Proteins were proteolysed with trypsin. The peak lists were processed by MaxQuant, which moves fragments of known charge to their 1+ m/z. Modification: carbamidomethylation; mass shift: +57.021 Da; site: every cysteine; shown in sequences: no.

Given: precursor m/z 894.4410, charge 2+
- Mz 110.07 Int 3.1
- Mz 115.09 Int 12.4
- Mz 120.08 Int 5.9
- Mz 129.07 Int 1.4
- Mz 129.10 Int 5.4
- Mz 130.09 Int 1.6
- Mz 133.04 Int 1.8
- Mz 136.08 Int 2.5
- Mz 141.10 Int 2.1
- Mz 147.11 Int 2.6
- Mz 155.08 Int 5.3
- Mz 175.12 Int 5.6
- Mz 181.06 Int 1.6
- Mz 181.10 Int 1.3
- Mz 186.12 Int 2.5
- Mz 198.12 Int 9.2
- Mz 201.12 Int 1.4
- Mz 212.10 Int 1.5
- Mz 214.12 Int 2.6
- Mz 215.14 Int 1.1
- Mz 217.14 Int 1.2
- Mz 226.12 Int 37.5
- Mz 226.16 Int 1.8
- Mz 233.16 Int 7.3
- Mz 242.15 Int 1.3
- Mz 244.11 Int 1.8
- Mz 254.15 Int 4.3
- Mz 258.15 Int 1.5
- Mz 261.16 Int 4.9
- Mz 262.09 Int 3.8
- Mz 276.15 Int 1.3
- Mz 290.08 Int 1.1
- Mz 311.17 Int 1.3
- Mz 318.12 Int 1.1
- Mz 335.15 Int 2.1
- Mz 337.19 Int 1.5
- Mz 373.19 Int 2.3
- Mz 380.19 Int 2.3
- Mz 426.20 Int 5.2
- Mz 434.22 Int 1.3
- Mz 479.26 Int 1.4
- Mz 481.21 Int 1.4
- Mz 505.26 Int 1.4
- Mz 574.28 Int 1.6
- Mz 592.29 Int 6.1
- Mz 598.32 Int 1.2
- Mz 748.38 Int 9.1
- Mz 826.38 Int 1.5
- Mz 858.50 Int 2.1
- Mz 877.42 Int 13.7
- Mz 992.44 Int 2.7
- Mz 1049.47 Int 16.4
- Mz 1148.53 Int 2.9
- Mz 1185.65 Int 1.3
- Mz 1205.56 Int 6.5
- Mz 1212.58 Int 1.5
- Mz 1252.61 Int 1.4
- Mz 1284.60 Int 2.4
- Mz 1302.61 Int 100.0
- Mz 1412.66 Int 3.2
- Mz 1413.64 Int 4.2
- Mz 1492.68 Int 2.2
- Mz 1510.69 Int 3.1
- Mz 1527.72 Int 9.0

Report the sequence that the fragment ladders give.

The precursor ion at m/z 894.4410 carries charge 2+, so its neutral mass is 1786.867 Da.

The y ladder begins at 19.018 (water plus a proton) and is read from the C-terminus:
y1 175.12: +156.10 = R
y2 335.15: +160.03 = C(+57.02)
y3 434.22: +99.07 = V
y4 505.26: +71.04 = A
y5 592.29: +87.03 = S
y? 748.38: +156.09 = a gap, perhaps R, or G + V
y? 877.42: +129.04 = E
y? 992.44: +115.02 = D
y? 1049.47: +57.03 = G
y? 1148.53: +99.06 = V
y? 1205.56: +57.03 = G
y? 1302.61: +97.05 = P
y? 1527.72: +225.11 = a gap, perhaps P + Q
Delta mass, final y ion to intact peptide (MH+): 260.15 = a gap, perhaps F + L/I

Sequence with mass gaps: [260.15][225.11]PGVGDE[156.09]SAVCR.

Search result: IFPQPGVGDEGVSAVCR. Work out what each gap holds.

260.15 = IF (calculated 260.152)
225.11 = PQ (calculated 225.111)
156.09 = GV (calculated 156.090)
The peptide's calculated mass is 1786.867 Da.

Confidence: near certain, 99%
What each peak is:
120.08: F immonium
133.04: C(cam) immonium
155.08: int(PG)
175.12: y1
198.12: int(PQ-CO)
214.12: int(GVG)
226.12: int(PQ)
233.16: a2
254.15: int(PGV)
258.15: int(VSA)
261.16: b2
311.17: int(PGVG)
318.12: y2-NH3
335.15: y2
373.19: int(FPQ)
380.19: int(PQPG)
426.20: int(PGVGD)
434.22: y3
479.26: int(PQPGV)
505.26: y4
592.29: y5
748.38: y7
877.42: y8
992.44: y9
1049.47: y10
1148.53: y11
1205.56: y12
1284.60: y13-H2O
1302.61: y13
1412.66: y14-H2O
1413.64: y14-NH3
1510.69: y15-NH3
1527.72: y15